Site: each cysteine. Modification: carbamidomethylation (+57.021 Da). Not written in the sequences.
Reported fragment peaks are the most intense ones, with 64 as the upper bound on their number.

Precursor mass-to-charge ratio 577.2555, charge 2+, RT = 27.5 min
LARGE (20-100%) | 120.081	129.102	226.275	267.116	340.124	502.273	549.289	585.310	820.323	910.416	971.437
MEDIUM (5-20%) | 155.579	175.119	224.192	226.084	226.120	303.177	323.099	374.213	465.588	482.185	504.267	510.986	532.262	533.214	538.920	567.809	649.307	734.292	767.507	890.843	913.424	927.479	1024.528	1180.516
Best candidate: ENNFM(ox)QAGAR
Assignment confidence: high, 99%
Formula: C46H72N16O17S | Calculated mass: 1152.4982 Da | Matched intensity: 28% | Cleavages seen: 6 of 9
Fragment ions: 120.081 immonium F; 502.273 y5; 585.310 y6-64; 910.416 y8; 340.124 b3-18; 374.213 y4; 175.119 y1; 303.177 y3; 649.307 y6; 226.084 b2-18

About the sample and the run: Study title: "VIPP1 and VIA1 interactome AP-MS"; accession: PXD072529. The study covers Synechocystis sp. PCC 6803 and Chlamydomonas reinhardtii. Conditions of this sample: extract: co-immunoprecipitation eluate, in-gel trypsin digest. Proteins were subjected to digestion with trypsin. Fragment ions were generated by HCD.